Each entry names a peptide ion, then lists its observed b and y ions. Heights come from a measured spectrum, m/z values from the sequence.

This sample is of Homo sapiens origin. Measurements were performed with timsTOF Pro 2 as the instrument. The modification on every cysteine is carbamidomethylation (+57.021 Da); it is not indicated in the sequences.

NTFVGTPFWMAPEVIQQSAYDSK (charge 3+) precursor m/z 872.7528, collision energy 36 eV
[234.1448,49.51%] [y2]
[349.1718,61.91%] [y3]
[363.1663,72.36%] [b3]
[462.2347,84.77%] [b4]
[512.2351,64.75%] [y4]
[519.2562,67.63%] [b5]
[583.2722,99.02%] [y5]
[620.3038,30.47%] [b6]
[634.3119,38.09%] [y11^2+]
[670.3043,55.22%] [y6]
[682.8383,100.00%] [y12^2+]
[718.3568,44.75%] [y13^2+]
[798.3629,55.22%] [y7]
[864.4250,84.77%] [b8]
[926.4214,45.70%] [y8]
[1039.5055,40.94%] [y9]
[1049.5011,30.47%] [y18^2+]
[1050.5044,23.80%] [b9]
[1078.0118,52.39%] [y19^2+]
[1127.5460,8.57%] [y20^2+]
[1138.5739,44.75%] [y10]
[1181.5448,52.39%] [b10]
[1201.0803,71.44%] [y21^2+]
[1252.5819,19.04%] [b11]
[1364.6692,49.51%] [y12]
[1435.7063,34.28%] [y13]
[1478.6772,45.70%] [b13]

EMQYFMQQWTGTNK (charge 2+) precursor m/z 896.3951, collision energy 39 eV
[261.0904,28.22%] [b2]
[261.1557,46.02%] [y2]
[362.2034,28.83%] [y3]
[389.1489,100.00%] [b3]
[419.2249,50.29%] [y4]
[520.2726,53.37%] [y5]
[552.2123,30.66%] [b4]
[699.2807,22.08%] [b5]
[706.3519,66.26%] [y6]
[834.4105,27.00%] [y7]
[962.4690,38.04%] [y8]
[1086.4384,29.44%] [b8]
[1093.5095,55.22%] [y9]
[1240.5779,38.65%] [y10]
[1403.6412,21.47%] [y11]
[1531.6998,7.36%] [y12]

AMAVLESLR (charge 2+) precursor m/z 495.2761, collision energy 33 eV
[288.2030,40.09%] [y2]
[375.2350,18.87%] [y3]
[486.2745,29.25%] [b5]
[504.2776,56.15%] [y4]
[617.3617,38.67%] [y5]
[716.4301,34.42%] [y6]
[787.4672,100.00%] [y7]
[918.5077,21.70%] [y8]

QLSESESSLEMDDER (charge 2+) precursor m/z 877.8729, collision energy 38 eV
[242.1499,10.21%] [b2]
[304.1616,89.79%] [y2]
[329.1819,65.28%] [b3]
[419.1885,100.00%] [y3]
[458.2245,30.62%] [b4]
[534.2155,62.26%] [y4]
[545.2566,74.51%] [b5]
[665.2559,78.56%] [y5]
[674.2991,76.51%] [b6]
[794.2985,45.92%] [y6]
[907.3826,75.49%] [y7]
[961.4473,20.41%] [b9]
[994.4146,44.90%] [y8]
[1081.4467,48.97%] [y9]
[1090.4899,29.59%] [b10]
[1297.5212,12.24%] [y11]
[1451.5842,35.72%] [b13]
[1513.5958,57.13%] [y13]

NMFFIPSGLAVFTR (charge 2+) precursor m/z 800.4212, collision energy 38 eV
[246.0907,40.33%] [b2]
[393.1591,79.54%] [b3]
[522.3035,12.15%] [y4]
[540.2275,44.19%] [b4]
[653.3116,28.74%] [b5]
[706.4246,22.09%] [y6]
[850.4781,24.30%] [y8]
[947.5309,100.00%] [y9]
[1007.5019,13.26%] [b9]
[1060.6150,29.27%] [y10]
[1207.6833,17.13%] [y11]
[1354.7518,30.40%] [y12]

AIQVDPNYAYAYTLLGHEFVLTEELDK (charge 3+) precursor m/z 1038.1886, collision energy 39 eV
[313.1870,85.35%] [b3]
[412.2554,100.00%] [b4]
[504.2664,10.97%] [y4]
[527.2824,71.97%] [b5]
[708.8539,76.81%] [y12^2+]
[1106.5623,100.00%] [y19^2+]
[1245.1154,53.66%] [y21^2+]
[1293.6417,53.66%] [y22^2+]
[1351.1553,75.59%] [y23^2+]
[1400.6895,84.13%] [y24^2+]

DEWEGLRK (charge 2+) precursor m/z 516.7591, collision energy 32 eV
[303.2139,51.37%] [y2]
[431.1561,17.43%] [b3]
[473.3195,62.40%] [y4]
[602.3621,64.21%] [y5]
[788.4413,100.00%] [y6]
[917.4839,33.03%] [y7]

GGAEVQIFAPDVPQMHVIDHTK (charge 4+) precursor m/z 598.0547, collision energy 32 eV
[385.2194,40.55%] [y3]
[500.2463,54.05%] [y4]
[542.2569,29.74%] [b6]
[603.3084,100.00%] [y10^2+]
[613.3304,81.10%] [y5]
[652.8427,58.54%] [y11^2+]
[712.3988,54.05%] [y6]
[758.8824,78.37%] [y13^2+]
[802.4094,20.72%] [b8]
[849.4577,60.35%] [y7]

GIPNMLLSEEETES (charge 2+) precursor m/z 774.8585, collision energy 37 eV
[235.0925,38.43%] [y2]
[336.1401,63.23%] [y3]
[382.2085,26.44%] [b4]
[465.1827,24.79%] [y4]
[513.2490,100.00%] [b5]
[594.2253,41.33%] [y5]
[626.3331,94.24%] [b6]
[723.2679,47.12%] [y6]
[739.4171,48.75%] [b7]
[810.2999,61.13%] [y7]
[826.4492,20.25%] [b8]
[923.3840,44.21%] [y8]
[955.4917,11.57%] [b9]
[1036.4680,11.57%] [y9]
[1084.5343,27.27%] [b10]
[1167.5085,18.18%] [y10]
[1213.5769,16.53%] [b11]
[1314.6246,35.96%] [b12]
[1378.6042,3.72%] [y12]

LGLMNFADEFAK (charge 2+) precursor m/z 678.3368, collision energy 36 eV
[284.1969,40.14%] [b3]
[365.2183,70.80%] [y3]
[415.2374,43.07%] [b4]
[494.2609,62.79%] [y4]
[529.2803,25.54%] [b5]
[609.2878,44.53%] [y5]
[676.3487,40.14%] [b6]
[680.3250,100.00%] [y6]
[827.3934,52.54%] [y7]
[941.4363,27.00%] [y8]
[1072.4768,48.17%] [y9]
[1242.5823,18.98%] [y11]